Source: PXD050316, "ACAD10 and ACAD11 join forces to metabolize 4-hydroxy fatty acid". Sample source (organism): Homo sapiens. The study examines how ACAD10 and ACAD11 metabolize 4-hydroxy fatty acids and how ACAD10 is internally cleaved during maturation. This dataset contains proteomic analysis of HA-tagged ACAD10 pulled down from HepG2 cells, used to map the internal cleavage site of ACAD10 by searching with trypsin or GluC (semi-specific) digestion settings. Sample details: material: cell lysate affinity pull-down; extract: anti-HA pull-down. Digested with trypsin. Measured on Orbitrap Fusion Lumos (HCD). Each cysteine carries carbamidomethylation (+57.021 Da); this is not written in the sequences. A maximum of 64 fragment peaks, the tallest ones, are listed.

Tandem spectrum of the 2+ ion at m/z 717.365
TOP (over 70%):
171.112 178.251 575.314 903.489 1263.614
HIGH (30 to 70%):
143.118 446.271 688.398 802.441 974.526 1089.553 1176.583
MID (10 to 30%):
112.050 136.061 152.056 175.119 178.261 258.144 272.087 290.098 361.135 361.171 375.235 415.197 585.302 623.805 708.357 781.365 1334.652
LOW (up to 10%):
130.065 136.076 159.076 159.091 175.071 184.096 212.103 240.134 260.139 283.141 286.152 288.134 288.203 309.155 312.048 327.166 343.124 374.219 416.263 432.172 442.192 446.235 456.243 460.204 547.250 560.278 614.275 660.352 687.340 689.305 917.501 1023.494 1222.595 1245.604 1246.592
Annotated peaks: y1 +R at 175.119, y2 +I at 288.203, y3 +S at 375.235, y4 +A at 446.271, y5 +E at 575.314, y6 +I at 688.398, y7 +N at 802.441, y8 +T at 903.489, y9 +A at 974.526, y10 +D at 1089.553, y11 +S at 1176.583, y12 +S at 1263.614, y13 +A at 1334.652, b2 +VA at 171.112, b3 +S at 258.144, b5 +SD at 460.204, y12-H2O at 1245.604, y12-NH3 at 1246.592, b3-H2O at 240.134, b4-H2O at 327.166, b5-H2O at 442.192, b7-H2O at 614.275, a2 at 143.118, p-H2O(2+) at 708.357, internal AS at 159.076, internal SS at 175.071, internal SSD-H2O at 272.087, internal SSD at 290.098, internal ASSD at 361.135
Putative IDs:
  VASSDATNIEASIR (confident)
Elemental formula: C58H100N18O24
Monoisotopic mass: 1432.7158 Da
Cleavages seen: 13 of 13
Taxon: Homo sapiens
Order not fixed by the main ion series: none